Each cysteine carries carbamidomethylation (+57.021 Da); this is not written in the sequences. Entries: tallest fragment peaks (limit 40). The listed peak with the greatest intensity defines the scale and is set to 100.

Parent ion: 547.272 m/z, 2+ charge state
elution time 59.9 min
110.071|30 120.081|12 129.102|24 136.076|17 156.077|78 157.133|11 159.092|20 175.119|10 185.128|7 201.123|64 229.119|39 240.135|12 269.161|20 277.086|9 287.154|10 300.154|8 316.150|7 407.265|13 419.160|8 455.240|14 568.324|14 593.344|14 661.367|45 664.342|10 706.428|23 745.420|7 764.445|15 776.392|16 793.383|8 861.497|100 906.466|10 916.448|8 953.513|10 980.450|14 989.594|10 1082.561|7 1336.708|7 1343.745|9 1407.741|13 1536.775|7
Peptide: LGM[+15.9949]DPFELR
P(correct): 90%
Modified residues: oxidation on M3; Molecular formula: C48H76N12O15S; Calculated mass: 1092.5274 Da; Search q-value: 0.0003
Peak annotations: [(120.081, "immonium F"), (175.119, "y1"), (661.367, "y5"), (776.392, "y6"), (916.448, "y8-CH4SO"), (980.450, "y8")]

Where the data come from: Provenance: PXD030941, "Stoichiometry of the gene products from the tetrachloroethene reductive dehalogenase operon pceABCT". Digest: trypsin. These spectra were measured on Orbitrap Exploris 480.